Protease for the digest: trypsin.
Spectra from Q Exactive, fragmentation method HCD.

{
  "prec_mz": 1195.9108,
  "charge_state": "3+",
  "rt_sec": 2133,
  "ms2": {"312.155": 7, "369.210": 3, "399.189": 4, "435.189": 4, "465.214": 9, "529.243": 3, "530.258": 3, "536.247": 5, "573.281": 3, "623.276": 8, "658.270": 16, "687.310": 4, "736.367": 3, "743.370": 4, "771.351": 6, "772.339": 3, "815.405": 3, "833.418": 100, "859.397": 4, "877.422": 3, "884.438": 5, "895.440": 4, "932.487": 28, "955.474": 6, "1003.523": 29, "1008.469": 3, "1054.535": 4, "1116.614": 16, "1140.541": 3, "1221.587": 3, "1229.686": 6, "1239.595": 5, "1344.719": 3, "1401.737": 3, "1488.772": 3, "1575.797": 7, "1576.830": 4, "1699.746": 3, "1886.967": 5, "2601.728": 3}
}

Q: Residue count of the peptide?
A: It has 35 residues.

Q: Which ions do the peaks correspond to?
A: 833.418 (y8+), 1003.523 (y10+), 932.487 (y9+), 1116.614 (y11+), 465.214 (y4+), 623.276 (y6+), 312.155 (int(PDV)), 1575.797 (y16+), 1229.686 (y12+), 1239.595 (b11+), 1886.967 (y19+), 536.247 (y5+), 399.189 (int(PDVS)), 895.440 (b8+), 435.189 (b4-H2O+), 736.367 (y7+), 1008.469 (b9-H2O+), 877.422 (b8-H2O+), 1488.772 (y15+), 815.405 (y8-H2O+), 529.243 (int(PLSAC[Carbamidomethyl])), 1401.737 (y14+), 1699.746 (b16+), 1140.541 (b10+), 369.210 (int(PLSA)), 1344.719 (y13+), 1221.587 (b11-H2O+)

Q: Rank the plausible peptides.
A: YSTTITDLMNVNAM[Oxidation]GAPDVSSGDILAVPLSAC[Carbamidomethyl]ASK
Confidence in the match: 0.99

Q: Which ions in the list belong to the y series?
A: y4, y5, y6, y7, y8, y9, y10, y11, y12, y13, y14, y15, y16 and y19.